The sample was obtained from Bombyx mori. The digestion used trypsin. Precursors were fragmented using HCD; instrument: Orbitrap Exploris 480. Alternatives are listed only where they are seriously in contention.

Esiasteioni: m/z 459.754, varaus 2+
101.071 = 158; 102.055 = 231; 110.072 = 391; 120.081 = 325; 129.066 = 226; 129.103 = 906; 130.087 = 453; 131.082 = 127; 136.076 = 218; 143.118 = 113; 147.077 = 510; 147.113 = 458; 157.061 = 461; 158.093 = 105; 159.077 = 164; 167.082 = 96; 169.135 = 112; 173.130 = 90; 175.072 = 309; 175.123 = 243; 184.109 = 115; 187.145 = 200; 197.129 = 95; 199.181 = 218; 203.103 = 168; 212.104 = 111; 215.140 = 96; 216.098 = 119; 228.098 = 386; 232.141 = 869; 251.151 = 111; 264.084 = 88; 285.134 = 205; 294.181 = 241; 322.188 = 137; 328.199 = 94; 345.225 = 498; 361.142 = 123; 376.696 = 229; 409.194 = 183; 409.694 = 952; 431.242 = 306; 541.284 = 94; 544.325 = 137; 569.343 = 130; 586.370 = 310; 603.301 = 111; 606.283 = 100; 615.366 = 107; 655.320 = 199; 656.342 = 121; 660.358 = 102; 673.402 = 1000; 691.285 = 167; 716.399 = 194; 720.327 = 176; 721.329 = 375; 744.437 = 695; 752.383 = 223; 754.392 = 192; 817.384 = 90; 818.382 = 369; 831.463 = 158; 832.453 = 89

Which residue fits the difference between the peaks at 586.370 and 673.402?
The spacing of 87.032 matches serine (S), whose residue mass is 87.032.

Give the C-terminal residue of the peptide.
It is arginine (R).

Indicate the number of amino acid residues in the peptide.
9 residues long.

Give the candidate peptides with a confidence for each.
SSASQLLGR
Confidence in the match: high

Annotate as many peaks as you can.
- 232.141: y2
- 345.225: y3
- 586.370: y5
- 673.402: y6
- 744.437: y7
- 831.463: y8
- 175.072: b2
- 158.093: y1-NH3
- 328.199: y3-NH3
- 569.343: y5-NH3
- 157.061: b2-H2O
- 228.098: b3-H2O
- 147.077: a2
- 101.071: imm Q
Likely interfering peptide: KITTTDTAIHFK, charge 3, m/z 459.26; its peaks: y1 147.113, y2 294.181, y3 431.242, y4 544.325, y5 615.366, b6 660.358